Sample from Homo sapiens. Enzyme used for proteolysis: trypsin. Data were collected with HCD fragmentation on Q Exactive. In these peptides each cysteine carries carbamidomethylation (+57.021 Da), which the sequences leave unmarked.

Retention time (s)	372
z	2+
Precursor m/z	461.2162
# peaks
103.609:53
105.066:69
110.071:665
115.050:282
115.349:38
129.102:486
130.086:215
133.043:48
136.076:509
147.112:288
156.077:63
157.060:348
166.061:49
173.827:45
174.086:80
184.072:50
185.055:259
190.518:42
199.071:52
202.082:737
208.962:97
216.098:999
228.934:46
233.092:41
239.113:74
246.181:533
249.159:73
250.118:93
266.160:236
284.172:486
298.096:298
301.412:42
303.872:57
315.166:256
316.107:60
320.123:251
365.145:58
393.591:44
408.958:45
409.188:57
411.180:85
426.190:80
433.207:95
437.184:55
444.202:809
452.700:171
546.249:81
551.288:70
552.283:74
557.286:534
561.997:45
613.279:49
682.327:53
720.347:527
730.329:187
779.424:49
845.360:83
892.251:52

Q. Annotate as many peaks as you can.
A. 147.112 y1 +K; 284.172 y2 +H; 444.202 y3 +C; 557.286 y4 +I; 720.347 y5 +Y; 202.082 b2 +SN; 365.145 b3 +Y; 129.102 y1-H2O; 130.086 y1-NH3; 266.160 y2-H2O; 426.190 y3-H2O; 409.188 y6-NH3++; 184.072 b2-H2O; 185.055 b2-NH3; 174.086 a2; 452.700 parent-NH3++; 298.096 internal CH; 411.180 internal ICH; 437.184 internal YIC; 110.071 imm H; 133.043 imm C(cam); 136.076 imm Y

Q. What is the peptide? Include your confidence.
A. SNYICHK (prob. 0.99)

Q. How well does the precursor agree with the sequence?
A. The m/z should be 461.2160 in theory, so the error is +0.4 ppm.

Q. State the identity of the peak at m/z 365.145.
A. That's b3 at m/z 365.145, in other words the first 3 residues (SNY), charge 1+.